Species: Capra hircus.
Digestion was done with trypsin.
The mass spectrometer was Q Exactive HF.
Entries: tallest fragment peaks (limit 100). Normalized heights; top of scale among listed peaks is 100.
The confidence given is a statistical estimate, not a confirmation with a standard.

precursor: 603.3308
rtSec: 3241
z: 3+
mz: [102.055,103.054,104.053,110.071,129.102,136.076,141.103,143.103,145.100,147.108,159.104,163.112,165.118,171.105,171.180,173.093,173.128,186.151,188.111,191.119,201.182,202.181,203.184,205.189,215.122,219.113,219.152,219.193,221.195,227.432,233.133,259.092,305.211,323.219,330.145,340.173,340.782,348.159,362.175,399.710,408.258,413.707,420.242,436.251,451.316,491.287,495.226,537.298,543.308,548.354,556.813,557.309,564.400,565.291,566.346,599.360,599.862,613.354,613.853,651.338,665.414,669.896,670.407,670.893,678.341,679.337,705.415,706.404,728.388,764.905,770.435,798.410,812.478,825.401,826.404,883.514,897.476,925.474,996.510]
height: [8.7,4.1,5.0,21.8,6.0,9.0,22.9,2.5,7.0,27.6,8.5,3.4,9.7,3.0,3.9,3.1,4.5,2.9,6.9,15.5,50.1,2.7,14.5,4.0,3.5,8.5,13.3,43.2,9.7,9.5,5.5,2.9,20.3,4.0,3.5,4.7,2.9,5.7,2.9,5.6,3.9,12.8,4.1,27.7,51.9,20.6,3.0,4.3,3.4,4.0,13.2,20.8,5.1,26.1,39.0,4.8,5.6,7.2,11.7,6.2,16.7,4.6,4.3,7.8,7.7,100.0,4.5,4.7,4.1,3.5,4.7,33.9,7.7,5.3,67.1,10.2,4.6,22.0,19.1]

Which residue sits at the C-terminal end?
Residue: lysine (K).

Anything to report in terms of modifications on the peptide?
Yes. Mods: an iTRAQ 8-plex tag on the N-terminus and an iTRAQ 8-plex tag on K10.

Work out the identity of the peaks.
y1 451.316; y2 566.346; y3 665.414; y4 812.478; y5 883.514; b1 436.251; b2 565.291; b3 679.337; b4 826.404; b5 925.474; b6 996.510; y7-NH3++ 556.813; y8-H2O++ 613.354; a1 408.258; a2 537.298; a3 651.338; a4 798.410; a5 897.476; int(AF-CO) 191.119; int(AF) 219.113; Imm-E 102.055; Imm-M 104.053; intact tag 305.211

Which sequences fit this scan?
[+304.2054]-MENFVAFVDK[+304.2054] - high, 99%